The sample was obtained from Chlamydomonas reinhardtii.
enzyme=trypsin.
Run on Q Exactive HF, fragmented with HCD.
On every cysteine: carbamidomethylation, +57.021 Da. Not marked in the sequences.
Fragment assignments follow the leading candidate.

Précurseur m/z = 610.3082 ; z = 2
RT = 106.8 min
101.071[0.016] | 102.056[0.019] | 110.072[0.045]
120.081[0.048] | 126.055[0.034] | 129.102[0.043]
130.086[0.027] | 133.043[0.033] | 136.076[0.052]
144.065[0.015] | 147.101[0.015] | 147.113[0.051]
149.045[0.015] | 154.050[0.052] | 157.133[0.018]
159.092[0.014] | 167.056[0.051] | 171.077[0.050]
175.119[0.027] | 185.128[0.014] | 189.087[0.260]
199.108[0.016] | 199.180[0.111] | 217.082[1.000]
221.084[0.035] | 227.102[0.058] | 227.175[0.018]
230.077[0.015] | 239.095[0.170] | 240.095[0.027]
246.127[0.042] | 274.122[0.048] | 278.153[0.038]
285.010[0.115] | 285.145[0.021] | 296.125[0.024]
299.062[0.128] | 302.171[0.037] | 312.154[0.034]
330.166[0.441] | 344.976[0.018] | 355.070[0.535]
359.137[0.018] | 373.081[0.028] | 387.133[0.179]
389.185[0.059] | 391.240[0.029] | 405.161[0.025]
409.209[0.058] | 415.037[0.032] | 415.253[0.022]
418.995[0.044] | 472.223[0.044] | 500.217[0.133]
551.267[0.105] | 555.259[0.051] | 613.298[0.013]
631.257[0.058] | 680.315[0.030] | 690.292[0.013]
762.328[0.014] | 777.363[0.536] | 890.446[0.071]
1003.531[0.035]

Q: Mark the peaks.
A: [(147.113, "y_1+"), (278.153, "y_2+"), (391.240, "y_3+"), (551.267, "y_4+"), (680.315, "y_5+"), (777.363, "y_6+"), (389.185, "y_6++"), (890.446, "y_7+"), (1003.531, "y_8+"), (217.082, "b_2+"), (330.166, "b_3+"), (129.102, "y_1-H2O+"), (130.086, "y_1-NH3+"), (312.154, "b_3-H2O+"), (189.087, "a_2+"), (302.171, "a_3+"), (199.108, "PE-CO internal"), (199.180, "LI-CO internal"), (227.102, "PE internal"), (227.175, "LI internal"), (246.127, "CL-CO internal"), (274.122, "CL internal"), (387.133, "PEC internal"), (405.161, "CLM internal"), (500.217, "IPEC internal"), (631.257, "PECLM internal"), (102.056, "immonium E"), (133.043, "immonium C(cam)")]

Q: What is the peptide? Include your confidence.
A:
1. SELIPECLMK: very strong

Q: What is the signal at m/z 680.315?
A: m/z 680.315, ion y_5+, the last 5 residues (ECLMK), charge 1+.

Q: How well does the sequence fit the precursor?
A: We calculate m/z 610.3067, so the error is +2.5 ppm.

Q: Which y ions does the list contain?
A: y1, y2, y3, y4, y5, y6, y7 and y8.

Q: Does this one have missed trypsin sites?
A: Zero missed sites.